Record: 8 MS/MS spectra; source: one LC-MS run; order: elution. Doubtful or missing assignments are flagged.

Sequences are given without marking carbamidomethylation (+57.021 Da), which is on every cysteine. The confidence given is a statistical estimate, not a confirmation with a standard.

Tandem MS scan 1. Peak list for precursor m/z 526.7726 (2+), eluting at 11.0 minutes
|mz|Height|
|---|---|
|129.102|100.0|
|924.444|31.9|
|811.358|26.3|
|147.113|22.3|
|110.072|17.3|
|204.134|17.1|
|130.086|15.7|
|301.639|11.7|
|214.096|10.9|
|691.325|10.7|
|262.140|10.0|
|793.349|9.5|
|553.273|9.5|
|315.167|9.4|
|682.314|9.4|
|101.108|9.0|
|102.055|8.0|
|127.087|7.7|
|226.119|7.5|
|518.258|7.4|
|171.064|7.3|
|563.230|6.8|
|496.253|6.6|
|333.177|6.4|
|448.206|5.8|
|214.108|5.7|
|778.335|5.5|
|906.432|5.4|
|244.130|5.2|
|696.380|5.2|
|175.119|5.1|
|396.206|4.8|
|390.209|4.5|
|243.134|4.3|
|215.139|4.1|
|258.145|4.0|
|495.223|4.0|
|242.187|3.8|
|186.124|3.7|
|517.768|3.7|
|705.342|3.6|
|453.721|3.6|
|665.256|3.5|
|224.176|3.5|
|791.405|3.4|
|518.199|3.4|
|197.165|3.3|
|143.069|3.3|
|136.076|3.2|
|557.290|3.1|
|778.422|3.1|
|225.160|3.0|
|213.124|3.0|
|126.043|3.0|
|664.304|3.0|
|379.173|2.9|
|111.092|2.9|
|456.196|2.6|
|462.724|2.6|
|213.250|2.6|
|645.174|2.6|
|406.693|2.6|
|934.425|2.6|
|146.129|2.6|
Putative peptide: KLEEGPHDK, 99%
Formula: C45H73N13O16; Share of listed intensity explained: 64%; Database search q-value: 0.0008; Protein's organism: Xenopus laevis
Explained peaks: 101.108: a1; 102.055: imm(E); 110.072: imm(H); 129.102: y1-H2O; 130.086: y1-NH3; 147.113: y1; 215.139: int(LE-CO); 224.176: b2-H2O; 225.160: b2-NH3; 242.187: b2; 243.134: int(LE); 244.130: y2-H2O; 262.140: y2; 396.206: b7^2; 453.721: b8^2; 462.724: y8^2; 496.253: y4; 517.768: precursor-H2O^2; 518.258: precursor-NH3^2; 553.273: y5; 557.290: b5; 664.304: y6-H2O; 682.314: y6; 791.405: b7; 793.349: y7-H2O; 811.358: y7; 906.432: b8; 924.444: y8

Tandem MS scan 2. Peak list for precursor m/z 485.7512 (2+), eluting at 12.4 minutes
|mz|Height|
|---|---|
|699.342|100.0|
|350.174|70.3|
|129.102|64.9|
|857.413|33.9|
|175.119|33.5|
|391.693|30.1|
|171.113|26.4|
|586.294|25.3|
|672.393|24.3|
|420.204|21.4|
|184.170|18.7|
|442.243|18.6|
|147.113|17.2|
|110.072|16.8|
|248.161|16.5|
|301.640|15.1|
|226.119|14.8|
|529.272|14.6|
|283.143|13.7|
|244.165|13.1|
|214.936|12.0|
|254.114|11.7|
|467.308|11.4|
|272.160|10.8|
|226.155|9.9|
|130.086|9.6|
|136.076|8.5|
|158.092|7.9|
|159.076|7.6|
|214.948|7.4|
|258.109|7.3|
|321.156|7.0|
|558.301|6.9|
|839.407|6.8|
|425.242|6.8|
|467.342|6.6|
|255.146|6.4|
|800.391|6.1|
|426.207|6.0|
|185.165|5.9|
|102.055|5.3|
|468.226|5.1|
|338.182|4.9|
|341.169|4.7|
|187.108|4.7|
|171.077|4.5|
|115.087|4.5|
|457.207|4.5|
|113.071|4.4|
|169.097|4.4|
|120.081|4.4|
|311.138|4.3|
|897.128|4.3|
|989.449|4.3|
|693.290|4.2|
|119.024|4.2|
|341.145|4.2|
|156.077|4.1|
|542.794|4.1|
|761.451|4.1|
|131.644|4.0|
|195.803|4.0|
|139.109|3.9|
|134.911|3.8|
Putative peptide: IGTP[Oxidation]GSP[Oxidation]GPR, 75%
Explained peaks: 158.092: y1-NH3; 159.076: int(GT); 171.077: int(P[Oxidation]G); 171.113: b2; 175.119: y1; 244.165: a3; 255.146: y2-NH3; 258.109: int(P[Oxidation]GS); 272.160: b3; 341.169: y7-H2O^2; 350.174: y7^2; 391.693: y8-H2O^2; 420.204: y9-H2O^2; 442.243: y4; 529.272: y5; 586.294: y6; 800.391: y8; 839.407: y9-H2O; 857.413: y9

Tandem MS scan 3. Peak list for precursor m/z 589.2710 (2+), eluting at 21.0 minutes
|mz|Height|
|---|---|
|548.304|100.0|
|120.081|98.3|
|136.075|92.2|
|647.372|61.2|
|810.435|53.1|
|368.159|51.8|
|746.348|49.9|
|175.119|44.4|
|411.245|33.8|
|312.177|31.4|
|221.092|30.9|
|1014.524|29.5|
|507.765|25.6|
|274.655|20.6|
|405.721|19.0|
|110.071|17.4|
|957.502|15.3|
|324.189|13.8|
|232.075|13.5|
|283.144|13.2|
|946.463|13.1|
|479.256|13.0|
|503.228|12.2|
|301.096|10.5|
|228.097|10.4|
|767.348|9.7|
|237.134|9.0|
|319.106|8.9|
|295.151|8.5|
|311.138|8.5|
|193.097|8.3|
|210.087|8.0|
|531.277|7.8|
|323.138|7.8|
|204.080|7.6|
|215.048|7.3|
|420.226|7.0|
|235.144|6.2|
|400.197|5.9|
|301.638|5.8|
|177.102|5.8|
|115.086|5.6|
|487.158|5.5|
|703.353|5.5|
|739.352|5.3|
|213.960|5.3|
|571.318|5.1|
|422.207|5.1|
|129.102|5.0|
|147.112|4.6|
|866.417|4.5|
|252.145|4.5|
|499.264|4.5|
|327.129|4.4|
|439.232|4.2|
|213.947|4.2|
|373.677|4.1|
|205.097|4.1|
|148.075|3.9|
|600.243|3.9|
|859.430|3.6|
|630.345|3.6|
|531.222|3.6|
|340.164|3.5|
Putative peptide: ACSLPNDCLK, 80%
Explained peaks: 129.102: y1-H2O; 147.112: y1; 204.080: a2; 232.075: b2; 301.096: b3-H2O; 319.106: b3; 373.677: y6^2; 420.226: y3; 746.348: y6; 859.430: y7; 946.463: y8

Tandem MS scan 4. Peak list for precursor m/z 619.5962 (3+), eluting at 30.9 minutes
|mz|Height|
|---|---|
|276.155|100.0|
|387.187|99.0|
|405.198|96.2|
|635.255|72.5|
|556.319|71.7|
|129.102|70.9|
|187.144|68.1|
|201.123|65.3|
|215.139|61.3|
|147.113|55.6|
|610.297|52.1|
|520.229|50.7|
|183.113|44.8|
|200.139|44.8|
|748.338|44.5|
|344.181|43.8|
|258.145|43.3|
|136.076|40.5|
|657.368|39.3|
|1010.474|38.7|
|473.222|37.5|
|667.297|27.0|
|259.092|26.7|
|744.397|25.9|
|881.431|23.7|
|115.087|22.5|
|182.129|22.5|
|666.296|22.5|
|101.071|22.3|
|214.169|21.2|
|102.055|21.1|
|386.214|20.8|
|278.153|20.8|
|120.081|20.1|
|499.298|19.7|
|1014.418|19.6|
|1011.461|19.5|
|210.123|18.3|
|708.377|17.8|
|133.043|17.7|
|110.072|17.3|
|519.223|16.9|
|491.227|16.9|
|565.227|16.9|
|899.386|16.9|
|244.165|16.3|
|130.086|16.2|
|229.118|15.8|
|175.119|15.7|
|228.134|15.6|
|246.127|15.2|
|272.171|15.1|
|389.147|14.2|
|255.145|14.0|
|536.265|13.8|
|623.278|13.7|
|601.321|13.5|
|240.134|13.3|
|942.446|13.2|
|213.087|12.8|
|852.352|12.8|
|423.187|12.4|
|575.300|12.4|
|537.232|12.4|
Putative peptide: YTACIENPCLN[Deamidated]GGACR, 90%
Formula: C74H117N23O27S3; Share of listed intensity explained: 14%; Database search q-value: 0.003; Protein's organism: Xenopus laevis
Explained peaks: 102.055: imm(E); 133.043: imm(C(cam)); 136.076: imm(Y); 175.119: y1; 520.229: y5; 635.255: y6; 748.338: y7; 852.352: b7

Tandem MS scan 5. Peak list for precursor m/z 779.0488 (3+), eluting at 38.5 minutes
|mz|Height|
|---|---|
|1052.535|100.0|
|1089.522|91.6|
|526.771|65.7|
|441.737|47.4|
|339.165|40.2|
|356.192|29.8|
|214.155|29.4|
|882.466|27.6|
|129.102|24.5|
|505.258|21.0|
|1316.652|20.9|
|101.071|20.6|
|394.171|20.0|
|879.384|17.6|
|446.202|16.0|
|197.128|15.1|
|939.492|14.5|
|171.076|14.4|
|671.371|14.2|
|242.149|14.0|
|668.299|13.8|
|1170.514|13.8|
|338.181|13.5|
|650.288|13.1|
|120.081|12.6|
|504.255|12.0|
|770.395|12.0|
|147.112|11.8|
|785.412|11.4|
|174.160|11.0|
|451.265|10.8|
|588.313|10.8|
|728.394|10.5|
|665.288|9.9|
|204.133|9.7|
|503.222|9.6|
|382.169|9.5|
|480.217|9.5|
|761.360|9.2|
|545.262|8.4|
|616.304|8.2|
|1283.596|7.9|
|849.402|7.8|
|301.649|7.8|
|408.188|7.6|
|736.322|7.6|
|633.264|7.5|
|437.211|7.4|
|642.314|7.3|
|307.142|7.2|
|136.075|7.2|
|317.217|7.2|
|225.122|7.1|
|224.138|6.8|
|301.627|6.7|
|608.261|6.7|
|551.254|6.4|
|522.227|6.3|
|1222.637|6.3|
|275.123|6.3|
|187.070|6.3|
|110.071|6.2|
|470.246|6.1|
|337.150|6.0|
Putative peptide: GEQGPAGAP[Oxidation]GFQGLP[Oxidation]GPGGPAGELGK, 70%
Explained peaks: 101.071: imm(Q); 120.081: imm(F); 129.102: y1-H2O; 147.112: y1; 171.076: int(P[Oxidation]G); 187.070: b2; 204.133: y2; 317.217: y3; 382.169: int(P[Oxidation]GPGG); 437.211: int(PGGPAG); 441.737: y10^2; 446.202: int(P[Oxidation]GFQ); 470.246: y11^2; 503.222: int(P[Oxidation]GFQG); 522.227: b6-H2O; 526.771: y12^2; 616.304: int(P[Oxidation]GFQGL); 650.288: b8-H2O; 668.299: b8; 671.371: y7; 728.394: y8; 785.412: y9; 882.466: y10; 939.492: y11; 1052.535: y12; 1170.514: b13; 1222.637: y14; 1283.596: b14

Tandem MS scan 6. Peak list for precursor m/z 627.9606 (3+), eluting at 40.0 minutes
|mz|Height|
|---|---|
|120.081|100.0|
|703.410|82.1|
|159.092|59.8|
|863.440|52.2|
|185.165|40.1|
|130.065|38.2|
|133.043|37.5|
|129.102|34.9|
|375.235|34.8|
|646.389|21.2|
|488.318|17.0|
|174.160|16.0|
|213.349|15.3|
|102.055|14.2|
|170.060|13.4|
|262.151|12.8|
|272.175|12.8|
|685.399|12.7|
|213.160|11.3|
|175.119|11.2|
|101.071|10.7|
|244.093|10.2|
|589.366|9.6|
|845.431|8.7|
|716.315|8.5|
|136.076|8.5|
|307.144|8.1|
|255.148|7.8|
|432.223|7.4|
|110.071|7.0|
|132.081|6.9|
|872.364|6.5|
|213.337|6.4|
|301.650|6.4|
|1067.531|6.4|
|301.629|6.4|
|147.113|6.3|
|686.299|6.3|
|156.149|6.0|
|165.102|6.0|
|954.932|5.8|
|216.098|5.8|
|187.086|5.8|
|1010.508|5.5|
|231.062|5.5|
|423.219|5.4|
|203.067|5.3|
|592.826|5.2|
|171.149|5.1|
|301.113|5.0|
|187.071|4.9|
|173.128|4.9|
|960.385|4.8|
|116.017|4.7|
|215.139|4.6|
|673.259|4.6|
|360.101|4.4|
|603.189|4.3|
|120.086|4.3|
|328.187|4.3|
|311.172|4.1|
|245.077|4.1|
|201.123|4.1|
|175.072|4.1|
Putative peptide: LVDDENEGFCGGTILSR, 99%
Formula: C78H124N22O30S; Share of listed intensity explained: 63%; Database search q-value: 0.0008; Protein's organism: Xenopus laevis
Explained peaks: 102.055: imm(E); 120.081: imm(F); 133.043: imm(C(cam)); 173.128: int(LS-CO); 175.119: y1; 185.165: a2; 187.071: int(EG); 201.123: int(LS); 203.067: int(DD-CO); 213.160: b2; 215.139: int(TI); 216.098: int(GGT); 231.062: int(DD); 244.093: int(EN); 245.077: int(DE); 262.151: y2; 301.113: int(NEG); 328.187: b3; 360.101: int(DDE); 375.235: y3; 423.219: y8-H2O^2; 432.223: y8^2; 488.318: y4; 589.366: y5; 646.389: y6; 685.399: y7-H2O; 686.299: b6; 703.410: y7; 845.431: y8-H2O; 863.440: y8; 872.364: b8; 1010.508: y9; 1067.531: y10

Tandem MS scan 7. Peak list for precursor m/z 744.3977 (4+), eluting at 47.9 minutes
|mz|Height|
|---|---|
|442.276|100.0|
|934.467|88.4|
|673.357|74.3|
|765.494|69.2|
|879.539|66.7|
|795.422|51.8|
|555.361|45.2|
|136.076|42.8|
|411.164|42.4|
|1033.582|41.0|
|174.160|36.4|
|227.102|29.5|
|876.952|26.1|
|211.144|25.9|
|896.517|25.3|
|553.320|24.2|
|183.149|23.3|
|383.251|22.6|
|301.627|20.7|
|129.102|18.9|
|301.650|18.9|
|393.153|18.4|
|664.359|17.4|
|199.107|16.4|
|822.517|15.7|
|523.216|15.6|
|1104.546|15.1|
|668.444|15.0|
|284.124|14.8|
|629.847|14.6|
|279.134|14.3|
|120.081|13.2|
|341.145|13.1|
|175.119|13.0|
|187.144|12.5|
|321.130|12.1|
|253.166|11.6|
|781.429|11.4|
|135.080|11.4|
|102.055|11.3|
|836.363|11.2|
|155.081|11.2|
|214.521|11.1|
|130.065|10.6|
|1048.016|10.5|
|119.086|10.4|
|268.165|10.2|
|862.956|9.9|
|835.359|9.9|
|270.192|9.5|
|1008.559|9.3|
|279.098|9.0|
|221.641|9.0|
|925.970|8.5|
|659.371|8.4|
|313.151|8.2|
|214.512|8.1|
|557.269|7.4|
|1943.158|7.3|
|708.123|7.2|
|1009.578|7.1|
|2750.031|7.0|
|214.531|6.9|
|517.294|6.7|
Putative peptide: IRPLTSLDHPQSPFYDPEGGPIIPVAR picked at isotope +2, 99%
Formula: C136H210N36O39; Share of listed intensity explained: 74%; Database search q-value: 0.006; Protein's organism: Xenopus laevis
Explained peaks: 102.055: imm(E); 120.081: imm(F); 136.076: imm(Y); 155.081: int(GP); 175.119: y1; 183.149: int(PL-CO); 199.107: int(PE-CO); 211.144: int(PL); 221.641: y4^2; 227.102: int(PE); 253.166: b2-NH3; 268.165: int(GPI); 270.192: b2; 279.098: int(YD); 284.124: int(PEG); 313.151: int(PQS); 341.145: int(PEGG); 383.251: y7^2; 442.276: y4; 517.294: b9^2; 523.216: int(PFYD); 553.320: y11^2; 555.361: y5; 557.269: int(PQSPF); 629.847: b11^2; 664.359: b12-H2O^2; 668.444: y6; 673.357: b12^2; 765.494: y7; 795.422: b14^2; 822.517: y8; 876.952: b15^2; 879.539: y9; 896.517: b8; 934.467: b16^2; 1033.582: b9; 1104.546: b20^2

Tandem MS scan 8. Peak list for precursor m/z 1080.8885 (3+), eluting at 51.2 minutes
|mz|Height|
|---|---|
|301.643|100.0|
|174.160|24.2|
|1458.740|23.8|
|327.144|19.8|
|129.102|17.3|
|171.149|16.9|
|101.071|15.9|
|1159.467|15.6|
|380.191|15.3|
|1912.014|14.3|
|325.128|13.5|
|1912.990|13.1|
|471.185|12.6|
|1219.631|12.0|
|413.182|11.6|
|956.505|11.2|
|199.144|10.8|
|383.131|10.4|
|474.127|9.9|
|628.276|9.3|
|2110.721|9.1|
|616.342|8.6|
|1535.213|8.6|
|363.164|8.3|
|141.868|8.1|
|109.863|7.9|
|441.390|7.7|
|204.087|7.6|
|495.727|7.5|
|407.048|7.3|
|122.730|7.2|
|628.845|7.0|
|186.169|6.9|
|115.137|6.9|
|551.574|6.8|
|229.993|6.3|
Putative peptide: VVQCSDIGLEQVPKDIPSDTTLLDLQNNK picked at isotope +1, 60%
Explained peaks: 101.071: imm(Q); 129.102: y1-H2O; 171.149: a2; 199.144: b2; 616.342: y5; 956.505: y17^2; 1219.631: y22^2; 1458.740: y13; 1912.014: y17

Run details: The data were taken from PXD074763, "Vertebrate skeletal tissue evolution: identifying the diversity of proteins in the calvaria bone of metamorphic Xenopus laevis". Species of origin: Xenopus laevis. Stage NF60 calvaria cleaned with collagenase/trypsin and dried, chondroitinase-treated, then extracted sequentially with 4 M guanidine (E1) and 0.5 M EDTA (E2). SP3 cleanup and trypsin digestion, reversed-phase nanoLC on UltiMate 3000 with Q Exactive HF-X, HCD. Peptides were generated by digestion with trypsin. Measured on Q Exactive HF-X (HCD).